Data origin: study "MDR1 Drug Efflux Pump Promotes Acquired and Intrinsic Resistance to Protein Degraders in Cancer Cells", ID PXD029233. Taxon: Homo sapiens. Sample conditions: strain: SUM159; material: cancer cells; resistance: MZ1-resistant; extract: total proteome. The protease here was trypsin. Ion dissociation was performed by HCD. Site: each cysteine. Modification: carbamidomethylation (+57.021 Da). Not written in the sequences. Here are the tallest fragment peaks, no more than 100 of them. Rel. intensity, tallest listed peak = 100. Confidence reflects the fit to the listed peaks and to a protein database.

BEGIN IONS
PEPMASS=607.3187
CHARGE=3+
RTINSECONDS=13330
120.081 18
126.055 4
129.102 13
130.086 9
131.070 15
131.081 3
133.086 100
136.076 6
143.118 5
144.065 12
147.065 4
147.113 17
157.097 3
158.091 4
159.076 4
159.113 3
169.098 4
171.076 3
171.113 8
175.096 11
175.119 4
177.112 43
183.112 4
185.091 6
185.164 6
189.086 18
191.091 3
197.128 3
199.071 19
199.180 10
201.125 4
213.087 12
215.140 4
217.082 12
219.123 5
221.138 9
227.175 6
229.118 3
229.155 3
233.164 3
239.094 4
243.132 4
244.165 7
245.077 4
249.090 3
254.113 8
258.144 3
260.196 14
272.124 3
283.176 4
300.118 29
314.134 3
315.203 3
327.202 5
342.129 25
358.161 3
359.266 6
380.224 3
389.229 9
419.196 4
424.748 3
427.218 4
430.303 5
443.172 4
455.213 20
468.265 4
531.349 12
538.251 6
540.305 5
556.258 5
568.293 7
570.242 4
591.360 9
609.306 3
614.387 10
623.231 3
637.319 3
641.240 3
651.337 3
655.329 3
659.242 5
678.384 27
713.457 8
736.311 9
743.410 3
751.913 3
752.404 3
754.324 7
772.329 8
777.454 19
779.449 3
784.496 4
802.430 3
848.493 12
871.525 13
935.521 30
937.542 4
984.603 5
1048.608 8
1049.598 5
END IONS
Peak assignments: 147.113 is y1 | 260.196 is y2 | 359.266 is y3 | 430.303 is y4 | 531.349 is y5 | 678.384 is y6 | 777.454 is y7 | 389.229 is y7++ | 848.493 is y8 | 424.748 is y8++ | 935.521 is y9 | 468.265 is y9++ | 1048.608 is y10 | 751.913 is y14++ | 802.430 is y15++ | 217.082 is b2 | 659.242 is b6 | 772.329 is b7 | 129.102 is y1-H2O | 130.086 is y1-NH3 | 614.387 is y6-CH4SO | 713.457 is y7-CH4SO | 380.224 is y7-H2O++ | 784.496 is y8-CH4SO | 871.525 is y9-CH4SO | 984.603 is y10-CH4SO | 199.071 is b2-H2O | 300.118 is b3-H2O | 641.240 is b6-H2O | 754.324 is b7-H2O | 189.086 is a2 | 258.144 is internal SAV | 314.134 is internal TPD | 342.129 is internal PDE | 358.161 is internal DEL | 419.196 is internal AVM[Oxidation]T | 455.213 is internal PDEL | 568.293 is internal PDELL | 655.329 is internal PDELLS
Sequences that fit:
1. DTTPDELLSAVM[Oxidation]TAVLK (99%)
Chemical formula: C78H134N18O29S; Precursor error: +3.2 ppm; Cleavages seen: 13 of 16; Neutral mass: 1818.934 Da; Order not fixed by the main ion series: D1-T2, P4-E6